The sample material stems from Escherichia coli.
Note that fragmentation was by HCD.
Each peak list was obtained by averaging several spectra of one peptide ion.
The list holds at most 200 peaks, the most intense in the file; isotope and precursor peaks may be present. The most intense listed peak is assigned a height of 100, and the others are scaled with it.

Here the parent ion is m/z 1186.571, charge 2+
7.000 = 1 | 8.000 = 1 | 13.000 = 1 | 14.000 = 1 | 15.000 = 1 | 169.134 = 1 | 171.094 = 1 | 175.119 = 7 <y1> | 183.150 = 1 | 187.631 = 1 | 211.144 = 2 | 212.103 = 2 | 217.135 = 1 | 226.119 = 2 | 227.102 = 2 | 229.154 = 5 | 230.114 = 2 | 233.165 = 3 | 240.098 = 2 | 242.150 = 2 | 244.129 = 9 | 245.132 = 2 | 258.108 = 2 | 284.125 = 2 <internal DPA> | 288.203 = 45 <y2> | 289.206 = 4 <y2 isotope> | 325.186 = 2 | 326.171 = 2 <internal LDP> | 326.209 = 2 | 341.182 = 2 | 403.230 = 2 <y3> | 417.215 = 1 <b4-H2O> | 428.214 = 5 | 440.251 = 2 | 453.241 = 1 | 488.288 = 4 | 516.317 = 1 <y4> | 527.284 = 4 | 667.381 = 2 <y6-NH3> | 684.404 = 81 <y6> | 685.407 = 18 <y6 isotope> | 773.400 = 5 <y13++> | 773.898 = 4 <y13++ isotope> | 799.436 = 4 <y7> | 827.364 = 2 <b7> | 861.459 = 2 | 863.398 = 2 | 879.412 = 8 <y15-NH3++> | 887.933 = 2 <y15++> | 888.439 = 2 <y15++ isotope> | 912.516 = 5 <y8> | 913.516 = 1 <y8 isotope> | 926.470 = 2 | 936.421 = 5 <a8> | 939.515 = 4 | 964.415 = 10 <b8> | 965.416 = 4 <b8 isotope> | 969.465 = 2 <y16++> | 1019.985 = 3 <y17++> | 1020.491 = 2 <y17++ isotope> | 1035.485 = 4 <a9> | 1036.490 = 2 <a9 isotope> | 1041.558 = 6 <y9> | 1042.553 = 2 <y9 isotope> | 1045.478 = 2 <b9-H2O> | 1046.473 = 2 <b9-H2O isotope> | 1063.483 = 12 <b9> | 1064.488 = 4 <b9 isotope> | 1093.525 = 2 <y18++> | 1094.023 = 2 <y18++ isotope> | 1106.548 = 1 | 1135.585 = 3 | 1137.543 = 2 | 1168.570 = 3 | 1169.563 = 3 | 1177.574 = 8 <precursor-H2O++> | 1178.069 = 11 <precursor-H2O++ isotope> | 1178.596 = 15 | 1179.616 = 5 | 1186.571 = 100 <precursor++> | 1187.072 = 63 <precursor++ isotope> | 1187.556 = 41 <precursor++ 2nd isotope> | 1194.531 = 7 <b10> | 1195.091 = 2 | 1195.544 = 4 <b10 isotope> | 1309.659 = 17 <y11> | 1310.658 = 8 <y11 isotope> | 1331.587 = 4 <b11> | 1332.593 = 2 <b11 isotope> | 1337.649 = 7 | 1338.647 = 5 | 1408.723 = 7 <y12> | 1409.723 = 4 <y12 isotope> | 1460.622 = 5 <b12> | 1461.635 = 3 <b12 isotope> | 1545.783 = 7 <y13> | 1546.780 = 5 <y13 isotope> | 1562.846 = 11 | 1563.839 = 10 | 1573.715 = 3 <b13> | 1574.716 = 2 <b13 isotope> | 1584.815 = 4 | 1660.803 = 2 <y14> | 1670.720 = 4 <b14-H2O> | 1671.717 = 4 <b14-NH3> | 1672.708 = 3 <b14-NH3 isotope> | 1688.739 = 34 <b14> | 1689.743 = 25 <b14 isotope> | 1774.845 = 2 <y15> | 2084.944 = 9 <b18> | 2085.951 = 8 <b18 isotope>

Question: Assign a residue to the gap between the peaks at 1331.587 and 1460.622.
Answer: Between the peaks lies a gap of 129.035, matching glutamate (E), for which the residue mass is 129.043.

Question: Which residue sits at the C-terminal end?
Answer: Arginine, i.e. R.

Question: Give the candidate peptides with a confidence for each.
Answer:
  VSFTYNDHVMHELDPALDLR | very strong, 99%

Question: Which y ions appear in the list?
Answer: y1, y2, y3, y4, y6, y7, y8, y9, y11, y12, y13, y14, y15, y16, y17 and y18.